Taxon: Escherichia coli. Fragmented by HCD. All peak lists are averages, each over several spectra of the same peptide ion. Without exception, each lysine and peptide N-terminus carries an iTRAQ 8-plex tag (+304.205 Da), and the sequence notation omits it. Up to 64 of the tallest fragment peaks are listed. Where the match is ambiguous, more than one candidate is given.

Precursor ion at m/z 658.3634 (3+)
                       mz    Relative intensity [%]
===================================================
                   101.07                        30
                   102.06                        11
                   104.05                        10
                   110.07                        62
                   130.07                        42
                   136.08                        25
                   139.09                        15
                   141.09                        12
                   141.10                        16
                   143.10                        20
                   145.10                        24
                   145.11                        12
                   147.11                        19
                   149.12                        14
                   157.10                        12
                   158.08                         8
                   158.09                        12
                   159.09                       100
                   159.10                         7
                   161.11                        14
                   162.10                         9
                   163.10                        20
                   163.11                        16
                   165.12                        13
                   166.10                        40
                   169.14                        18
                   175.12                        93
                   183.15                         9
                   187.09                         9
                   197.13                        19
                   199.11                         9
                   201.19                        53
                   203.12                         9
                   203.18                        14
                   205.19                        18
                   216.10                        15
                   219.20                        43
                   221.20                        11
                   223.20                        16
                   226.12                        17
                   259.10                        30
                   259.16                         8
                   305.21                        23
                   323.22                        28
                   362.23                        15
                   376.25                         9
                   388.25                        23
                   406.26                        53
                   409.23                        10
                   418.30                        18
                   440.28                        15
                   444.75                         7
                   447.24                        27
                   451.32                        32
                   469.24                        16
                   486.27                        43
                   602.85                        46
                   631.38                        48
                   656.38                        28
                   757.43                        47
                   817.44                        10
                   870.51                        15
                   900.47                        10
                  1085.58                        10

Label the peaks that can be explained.
175.12: y1; 486.27: y4; 656.38: y6; 757.43: y7; 870.51: y8; 406.26: b1; 631.38: b3; 158.09: y1-NH3; 469.24: y4-NH3; 101.07: imm(Q); 159.09: imm(W); 305.21: tag ion

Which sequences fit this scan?
* TPQWASQITGIPVDR [0.99]